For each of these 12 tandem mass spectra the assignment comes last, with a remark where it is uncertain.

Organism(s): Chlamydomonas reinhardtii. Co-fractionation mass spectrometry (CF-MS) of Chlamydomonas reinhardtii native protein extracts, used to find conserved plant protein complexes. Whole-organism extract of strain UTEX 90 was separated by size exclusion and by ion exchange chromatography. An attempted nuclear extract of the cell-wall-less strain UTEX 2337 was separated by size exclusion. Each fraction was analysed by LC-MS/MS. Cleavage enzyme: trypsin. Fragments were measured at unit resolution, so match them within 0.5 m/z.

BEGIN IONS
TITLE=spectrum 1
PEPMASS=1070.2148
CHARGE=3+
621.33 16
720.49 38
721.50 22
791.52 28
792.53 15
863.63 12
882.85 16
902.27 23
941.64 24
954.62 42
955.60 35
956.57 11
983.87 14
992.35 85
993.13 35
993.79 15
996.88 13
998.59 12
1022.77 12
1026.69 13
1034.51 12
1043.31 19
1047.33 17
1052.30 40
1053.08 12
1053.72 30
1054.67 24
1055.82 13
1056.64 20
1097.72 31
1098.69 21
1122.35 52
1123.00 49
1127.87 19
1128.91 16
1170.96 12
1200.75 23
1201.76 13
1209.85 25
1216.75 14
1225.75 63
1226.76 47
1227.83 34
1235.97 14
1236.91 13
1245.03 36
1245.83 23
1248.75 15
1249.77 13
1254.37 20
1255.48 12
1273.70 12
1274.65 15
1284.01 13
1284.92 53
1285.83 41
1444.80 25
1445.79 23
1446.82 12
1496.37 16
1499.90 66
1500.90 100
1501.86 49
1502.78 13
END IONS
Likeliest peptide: LRAETALADGVQPNLDVGN(+0.98)GYVYAPELSFK, probability 55%; alternatively LRAETALADGVQPN(+0.98)LDVGNGYVYAPELSFK, probability 20%; alternatively LRAETALADGVQPNLDVGNGYVYAPELSFK isolated at M+1, probability 10%
Marked peaks for the first candidate: y(6) 720.49, y(7) 791.52, y(8) 954.62, y(9) 1053.72, y(10) 1216.75, y(11) 1273.70, y(13) 1445.79, y(18)(2+) 992.35, y(19)(2+) 1056.64, b(9) 941.64, b(10) 998.59, b(11) 1097.72, b(12) 1225.75, b(17)(2+) 882.85, b(23)(2+) 1209.85, b(24)(2+) 1245.03, b(18)-H2O(2+) 902.27, b(23)-H2O(2+) 1200.75, y(6) isotope 721.50, y(7) isotope 792.53, y(9) isotope 1054.67, b(11) isotope 1098.69, b(12) isotope 1226.76, y(13) isotope 1446.82

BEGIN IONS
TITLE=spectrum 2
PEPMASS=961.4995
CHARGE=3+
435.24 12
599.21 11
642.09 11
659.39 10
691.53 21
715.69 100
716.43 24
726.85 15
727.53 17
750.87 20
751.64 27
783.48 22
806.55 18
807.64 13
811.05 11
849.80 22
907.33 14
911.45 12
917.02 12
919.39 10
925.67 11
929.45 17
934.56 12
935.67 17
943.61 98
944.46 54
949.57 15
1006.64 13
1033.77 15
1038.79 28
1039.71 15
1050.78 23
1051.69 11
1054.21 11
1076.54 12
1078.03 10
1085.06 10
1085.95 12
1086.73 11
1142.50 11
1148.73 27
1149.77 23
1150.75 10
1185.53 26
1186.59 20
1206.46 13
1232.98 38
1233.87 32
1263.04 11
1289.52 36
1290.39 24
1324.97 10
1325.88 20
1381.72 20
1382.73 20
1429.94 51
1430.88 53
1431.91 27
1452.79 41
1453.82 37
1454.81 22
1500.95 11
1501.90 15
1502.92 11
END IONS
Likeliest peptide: EGGQVQLAQC(+57.02)NPVAPALDQ(+0.98)VFQLIASK, probability 30%; alternatively EGGQVQLAQC(+57.02)N(+0.98)PVAPALDQVFQLIASK, probability 20%; alternatively EGGQVQLAQC(+57.02)NPVAPALDQVFQLIASK isolated at M+1, probability 5%
Marked peaks for the first candidate: y(6) 659.39, y(7) 806.55, y(13) 1430.88, y(13)(2+) 715.69, y(14) 1501.90, y(14)(2+) 751.64, y(16)(2+) 849.80, y(19)(2+) 1050.78, b(8) 783.48, b(9) 911.45, b(11) 1185.53, b(13) 1381.72, b(13)(2+) 691.53, b(14) 1452.79, b(14)(2+) 726.85, b(16)(2+) 811.05, b(23)(2+) 1232.98, b(24)(2+) 1289.52, b(11) isotope 1186.59, b(13) isotope 1382.73, y(13) isotope 1431.91, b(14) isotope 1453.82, y(14) isotope 1502.92

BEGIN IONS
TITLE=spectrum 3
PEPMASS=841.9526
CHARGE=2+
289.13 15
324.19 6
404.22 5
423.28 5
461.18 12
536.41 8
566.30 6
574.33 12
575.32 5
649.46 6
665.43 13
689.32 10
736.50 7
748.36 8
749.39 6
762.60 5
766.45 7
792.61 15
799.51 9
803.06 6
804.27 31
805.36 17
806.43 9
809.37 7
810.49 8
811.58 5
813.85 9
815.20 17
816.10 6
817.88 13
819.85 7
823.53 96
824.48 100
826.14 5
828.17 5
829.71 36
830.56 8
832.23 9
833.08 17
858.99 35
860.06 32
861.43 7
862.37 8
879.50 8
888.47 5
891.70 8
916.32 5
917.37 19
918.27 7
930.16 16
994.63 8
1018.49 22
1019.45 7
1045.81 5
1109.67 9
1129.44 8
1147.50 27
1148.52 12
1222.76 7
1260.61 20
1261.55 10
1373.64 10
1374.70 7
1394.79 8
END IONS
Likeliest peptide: VPILLETIDDLGN(+0.98)NR, probability 95%
Marked peaks: y(2) 289.13, y(3) 404.22, y(4) 461.18, y(5) 574.33, y(6) 689.32, y(7) 804.27, y(8) 917.37, y(9) 1018.49, y(10) 1147.50, y(11) 1260.61, y(12) 1373.64, y(14)(2+) 792.61, b(4) 423.28, b(5) 536.41, b(6) 665.43, b(7) 766.45, b(8) 879.50, b(9) 994.63, b(10) 1109.67, b(11) 1222.76, b(13) 1394.79, y(10)-H2O 1129.44, b(7)-H2O 748.36, b(8)-H2O 861.43, p-H2O(2+) 833.08, y(5) isotope 575.32, y(7) isotope 805.36, y(8) isotope 918.27, y(9) isotope 1019.45, y(10) isotope 1148.52, y(11) isotope 1261.55, y(12) isotope 1374.70

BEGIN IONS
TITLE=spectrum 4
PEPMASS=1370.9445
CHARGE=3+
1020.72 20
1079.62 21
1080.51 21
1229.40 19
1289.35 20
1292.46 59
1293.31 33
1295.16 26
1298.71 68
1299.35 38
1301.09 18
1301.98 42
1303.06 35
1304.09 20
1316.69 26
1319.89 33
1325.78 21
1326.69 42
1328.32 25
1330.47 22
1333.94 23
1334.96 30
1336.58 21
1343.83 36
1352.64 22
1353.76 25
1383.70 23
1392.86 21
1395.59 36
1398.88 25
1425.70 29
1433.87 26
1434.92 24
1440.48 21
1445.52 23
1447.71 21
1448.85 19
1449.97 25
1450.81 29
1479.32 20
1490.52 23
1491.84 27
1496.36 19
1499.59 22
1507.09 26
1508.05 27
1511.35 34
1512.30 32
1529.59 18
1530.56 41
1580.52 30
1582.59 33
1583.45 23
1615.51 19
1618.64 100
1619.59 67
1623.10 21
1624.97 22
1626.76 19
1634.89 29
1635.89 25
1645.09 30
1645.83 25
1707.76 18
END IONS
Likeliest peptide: DVLGDEKADSVTC(+57.02)SFFGDGTC(+57.02)NVGQFYESLN(+0.98)MAALYK isolated at M+1, probability 30%; alternatively DVLGDEKADSVTC(+57.02)SFFGDGTC(+57.02)N(+0.98)VGQFYESLNMAALYK isolated at M+1, probability 10%; alternatively DVLGDEKADSVTC(+57.02)SFFGDGTC(+57.02)NVGQFYESLNMAALYK isolated at M+2, probability 10%
Marked peaks for the first candidate: y(12) 1450.81, y(35)(3+) 1299.35, b(25)(2+) 1330.47, b(31)(2+) 1707.76

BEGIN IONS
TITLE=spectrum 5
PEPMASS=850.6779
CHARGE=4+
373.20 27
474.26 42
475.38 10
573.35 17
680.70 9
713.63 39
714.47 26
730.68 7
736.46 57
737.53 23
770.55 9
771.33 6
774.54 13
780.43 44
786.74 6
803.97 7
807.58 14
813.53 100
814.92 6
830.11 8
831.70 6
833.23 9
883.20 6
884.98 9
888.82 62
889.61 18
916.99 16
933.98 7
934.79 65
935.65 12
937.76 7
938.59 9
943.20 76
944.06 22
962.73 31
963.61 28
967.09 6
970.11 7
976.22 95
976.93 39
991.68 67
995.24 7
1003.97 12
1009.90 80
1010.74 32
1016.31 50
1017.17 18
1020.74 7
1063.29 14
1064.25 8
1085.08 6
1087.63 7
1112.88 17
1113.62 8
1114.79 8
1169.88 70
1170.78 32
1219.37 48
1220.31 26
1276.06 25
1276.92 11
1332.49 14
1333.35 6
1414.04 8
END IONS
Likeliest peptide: GAGIDLVPHQFQYHDTETDVNVLLYVTPEK isolated at M+1, probability 60%; alternatively GAGIDLVPHQ(+0.98)FQYHDTETDVNVLLYVTPEK, probability 15%; alternatively GAGIDLVPHQFQ(+0.98)YHDTETDVNVLLYVTPEK, probability 15%
Marked peaks for the first candidate: y(3) 373.20, y(4) 474.26, y(5) 573.35, y(6) 736.46, y(8) 962.73, y(29)(3+) 1114.79, b(19)(2+) 1063.29, b(20)(2+) 1112.88, b(21)(2+) 1169.88, b(21)(3+) 780.43, b(22)(2+) 1219.37, b(22)(3+) 813.53, b(23)(2+) 1276.06, b(24)(2+) 1332.49, b(24)(3+) 888.82, b(25)(2+) 1414.04, b(25)(3+) 943.20, b(26)(3+) 976.22, b(27)(3+) 1009.90, y(4) isotope 475.38, y(6) isotope 737.53

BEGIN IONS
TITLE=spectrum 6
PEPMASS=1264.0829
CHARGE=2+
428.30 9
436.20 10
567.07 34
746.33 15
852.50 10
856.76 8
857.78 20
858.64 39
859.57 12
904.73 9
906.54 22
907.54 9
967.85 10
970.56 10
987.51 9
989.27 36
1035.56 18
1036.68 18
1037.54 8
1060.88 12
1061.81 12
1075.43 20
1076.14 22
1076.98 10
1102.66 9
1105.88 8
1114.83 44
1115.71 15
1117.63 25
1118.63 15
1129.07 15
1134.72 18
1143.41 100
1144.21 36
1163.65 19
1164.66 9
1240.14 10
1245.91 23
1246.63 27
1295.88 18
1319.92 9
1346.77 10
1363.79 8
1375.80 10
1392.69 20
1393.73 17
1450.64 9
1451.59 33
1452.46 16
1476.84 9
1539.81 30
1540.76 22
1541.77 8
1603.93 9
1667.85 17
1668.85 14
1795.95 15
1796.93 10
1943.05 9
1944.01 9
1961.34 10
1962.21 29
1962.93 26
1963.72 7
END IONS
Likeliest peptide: QLGPGMFQQFQTQEC(+57.02)GTC(+57.02)PAIK isolated at M+1, probability 99%
Marked peaks: y(4) 428.30, y(8) 906.54, y(9) 1035.56, y(10) 1163.65, y(12) 1392.69, y(13) 1539.81, y(14) 1667.85, y(15) 1795.95, y(16) 1943.05, y(19)(2+) 1114.83, y(20)(2+) 1143.41, b(9) 987.51, b(10) 1134.72, b(12) 1363.79, y(11)-H2O 1246.63, y(19)-H2O(2+) 1105.88, b(9)-NH3 970.56, b(10)-NH3 1117.63, b(12)-NH3 1346.77, y(8) isotope 907.54, b(10)-NH3 isotope 1118.63, y(10) isotope 1164.66, y(12) isotope 1393.73, y(13) isotope 1540.76, y(14) isotope 1668.85, y(15) isotope 1796.93, y(16) isotope 1944.01

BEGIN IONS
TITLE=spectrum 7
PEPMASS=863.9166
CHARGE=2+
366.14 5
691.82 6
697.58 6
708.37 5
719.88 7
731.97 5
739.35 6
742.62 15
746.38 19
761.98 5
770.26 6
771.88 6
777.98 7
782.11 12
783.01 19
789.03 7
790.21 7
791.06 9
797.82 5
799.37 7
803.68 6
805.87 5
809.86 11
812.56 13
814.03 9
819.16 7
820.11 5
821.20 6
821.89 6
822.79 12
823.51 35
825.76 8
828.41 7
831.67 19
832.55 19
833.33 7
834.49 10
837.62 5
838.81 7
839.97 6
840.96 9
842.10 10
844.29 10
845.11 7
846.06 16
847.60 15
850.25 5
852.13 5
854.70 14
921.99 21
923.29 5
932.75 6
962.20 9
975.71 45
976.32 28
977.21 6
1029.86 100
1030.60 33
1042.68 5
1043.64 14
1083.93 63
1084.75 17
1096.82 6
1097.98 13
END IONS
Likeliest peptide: not identified

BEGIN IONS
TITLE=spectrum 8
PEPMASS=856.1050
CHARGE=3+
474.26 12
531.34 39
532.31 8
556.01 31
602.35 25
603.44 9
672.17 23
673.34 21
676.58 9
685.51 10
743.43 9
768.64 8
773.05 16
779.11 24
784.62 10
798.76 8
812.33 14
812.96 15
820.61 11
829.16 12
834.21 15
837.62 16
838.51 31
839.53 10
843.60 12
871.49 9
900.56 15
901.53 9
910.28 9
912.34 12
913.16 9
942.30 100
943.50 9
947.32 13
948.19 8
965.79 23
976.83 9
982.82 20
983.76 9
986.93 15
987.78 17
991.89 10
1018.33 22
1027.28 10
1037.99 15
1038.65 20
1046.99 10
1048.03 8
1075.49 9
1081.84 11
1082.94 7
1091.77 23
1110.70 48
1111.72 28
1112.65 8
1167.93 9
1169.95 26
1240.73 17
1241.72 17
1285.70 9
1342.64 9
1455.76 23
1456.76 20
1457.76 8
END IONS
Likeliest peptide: LTDAAAEAGAAGGSAAGLPLGGLAAGGGGAGR isolated at M+1, probability 99%
Marked peaks: y(6) 474.26, y(7) 531.34, y(8) 602.35, y(9) 673.34, y(11) 843.60, y(12) 900.56, y(14) 1110.70, y(14)(2+) 556.01, y(17)(2+) 676.58, y(24)(2+) 912.34, b(8) 743.43, b(10) 871.49, b(11) 942.30, b(16) 1285.70, b(17) 1342.64, b(18) 1455.76, b(24)(2+) 982.82, b(25)(2+) 1018.33, b(30)(2+) 1167.93, b(23)(2+) or y(25)(2+) 947.32, y(7) isotope 532.31, y(8) isotope 603.44, y(12) isotope 901.53, y(14) isotope 1111.72, b(18) isotope 1456.76

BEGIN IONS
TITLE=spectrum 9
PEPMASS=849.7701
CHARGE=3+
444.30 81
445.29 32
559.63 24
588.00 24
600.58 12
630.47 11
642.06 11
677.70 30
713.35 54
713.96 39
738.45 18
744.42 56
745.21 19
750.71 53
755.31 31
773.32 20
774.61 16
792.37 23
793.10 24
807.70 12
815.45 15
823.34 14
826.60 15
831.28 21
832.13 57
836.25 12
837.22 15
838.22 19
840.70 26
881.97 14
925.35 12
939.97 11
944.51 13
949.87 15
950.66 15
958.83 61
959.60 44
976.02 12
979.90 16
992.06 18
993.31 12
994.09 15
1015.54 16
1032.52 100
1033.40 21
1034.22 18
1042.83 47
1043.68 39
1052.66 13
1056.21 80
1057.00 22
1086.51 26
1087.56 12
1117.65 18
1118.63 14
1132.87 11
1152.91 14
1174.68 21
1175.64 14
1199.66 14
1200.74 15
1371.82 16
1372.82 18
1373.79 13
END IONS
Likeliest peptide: QLPDGNISFNLTAGPENFSVPVTK isolated at M+2, probability 75%; alternatively QLPDGNISFNLTAGPEN(+0.98)FSVPVTK isolated at M+1, probability 5%
Marked peaks for the first candidate: y(4) 444.30, y(6) 630.47, y(10) 1117.65, y(11) 1174.68, y(11)(2+) 588.00, y(22)(2+) 1152.91, b(7) 738.45, b(10) 1086.51, b(11) 1199.66, b(13) 1371.82, b(18)(2+) 958.83, b(12)-H2O(2+) 642.06, b(20)-H2O(2+) 1042.83, a(9) 944.51, y(4) isotope 445.29, b(10) isotope 1087.56, y(10) isotope 1118.63, y(11) isotope 1175.64

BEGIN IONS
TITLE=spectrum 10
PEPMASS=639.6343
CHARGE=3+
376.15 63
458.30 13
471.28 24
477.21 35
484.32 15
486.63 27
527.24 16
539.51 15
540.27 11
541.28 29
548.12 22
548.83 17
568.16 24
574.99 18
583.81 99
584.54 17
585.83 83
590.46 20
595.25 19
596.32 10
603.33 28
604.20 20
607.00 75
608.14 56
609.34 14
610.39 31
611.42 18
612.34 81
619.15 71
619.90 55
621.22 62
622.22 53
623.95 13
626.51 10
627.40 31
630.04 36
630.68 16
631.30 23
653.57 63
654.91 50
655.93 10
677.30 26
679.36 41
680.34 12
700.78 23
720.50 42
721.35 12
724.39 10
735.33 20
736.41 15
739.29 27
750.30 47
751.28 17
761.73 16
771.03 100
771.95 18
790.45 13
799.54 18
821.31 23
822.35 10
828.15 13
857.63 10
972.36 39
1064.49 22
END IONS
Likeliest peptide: GAHTQAMAAQQAAAMTGGSR isolated at M+1, probability 99%
Marked peaks: y(4) 376.15, y(5) 477.21, y(7) 679.36, y(8) 750.30, y(13)(2+) 610.39, b(10)(2+) 484.32, b(12)(2+) 583.81, b(13)(2+) 619.15, b(14)(2+) 654.91, b(15)(2+) 720.50, b(16)(2+) 771.03, b(17)(2+) 799.54, b(18)(2+) 828.15, b(17)-H2O(2+) 790.45, y(11)(2+) or b(11)-H2O(2+) 539.51, y(12)(2+) or b(12)-H2O(2+) 574.99, y(9) or b(9)-H2O 821.31, y(7) isotope 680.34

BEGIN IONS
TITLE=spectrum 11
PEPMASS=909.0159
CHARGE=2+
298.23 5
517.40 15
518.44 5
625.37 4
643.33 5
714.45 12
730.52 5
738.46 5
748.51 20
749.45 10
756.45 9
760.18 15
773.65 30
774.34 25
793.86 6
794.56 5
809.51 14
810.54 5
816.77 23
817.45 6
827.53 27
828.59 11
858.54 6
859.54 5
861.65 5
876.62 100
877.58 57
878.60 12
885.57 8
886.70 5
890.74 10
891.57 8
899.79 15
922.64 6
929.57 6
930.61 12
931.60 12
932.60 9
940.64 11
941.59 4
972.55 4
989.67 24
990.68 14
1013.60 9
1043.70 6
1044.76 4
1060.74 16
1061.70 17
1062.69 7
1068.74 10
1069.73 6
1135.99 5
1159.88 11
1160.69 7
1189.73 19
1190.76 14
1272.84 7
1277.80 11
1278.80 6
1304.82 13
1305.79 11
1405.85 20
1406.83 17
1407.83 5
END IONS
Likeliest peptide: AILLTDEALPFDTLRK isolated at M+1, probability 99%
Marked peaks: y(4) 517.40, y(7) 876.62, y(8) 989.67, y(9) 1060.74, y(10) 1189.73, y(11) 1304.82, y(12) 1405.85, y(13)(2+) 760.18, y(14)(2+) 816.77, b(3) 298.23, b(7) 756.45, b(8) 827.53, b(9) 940.64, y(7)-H2O 858.54, y(8)-NH3 972.55, y(9)-NH3 1043.70, b(7)-H2O 738.46, b(8)-H2O 809.51, b(9)-H2O 922.64, p-H2O(2+) 899.79, y(4) isotope 518.44, b(8) isotope 828.59, y(7) isotope 877.58, b(9) isotope 941.59, y(8) isotope 990.68, y(9)-NH3 isotope 1044.76, y(10) isotope 1190.76, y(11) isotope 1305.79, y(12) isotope 1406.83

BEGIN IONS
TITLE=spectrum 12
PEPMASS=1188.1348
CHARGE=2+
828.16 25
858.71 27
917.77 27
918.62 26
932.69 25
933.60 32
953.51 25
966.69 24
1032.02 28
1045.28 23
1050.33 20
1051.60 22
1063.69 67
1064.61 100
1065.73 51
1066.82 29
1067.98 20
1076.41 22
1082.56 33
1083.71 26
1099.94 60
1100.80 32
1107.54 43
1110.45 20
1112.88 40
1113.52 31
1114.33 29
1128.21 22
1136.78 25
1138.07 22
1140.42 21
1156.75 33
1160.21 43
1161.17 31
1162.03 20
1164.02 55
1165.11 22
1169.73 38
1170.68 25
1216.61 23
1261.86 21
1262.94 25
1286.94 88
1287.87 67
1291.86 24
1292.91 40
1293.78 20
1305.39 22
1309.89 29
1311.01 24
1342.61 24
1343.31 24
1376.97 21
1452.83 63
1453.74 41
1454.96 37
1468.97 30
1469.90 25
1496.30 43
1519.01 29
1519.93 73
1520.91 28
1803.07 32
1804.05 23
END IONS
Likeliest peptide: VLVLDEADNLLDMGFRPQISK isolated at M+2, probability 30%; alternatively VLVLDEADNLLDMGFRPQ(+0.98)ISK isolated at M+1, probability 5%; alternatively VLVLDEADN(+0.98)LLDMGFRPQISK isolated at M+1, probability 5%
Marked peaks for the first candidate: y(8) 932.69, y(9) 1063.69, y(11) 1291.86, y(13) 1519.01, y(16)(2+) 917.77, b(10) 1082.56, b(10)-H2O 1064.61, b(10)-H2O isotope 1065.73, b(10) isotope 1083.71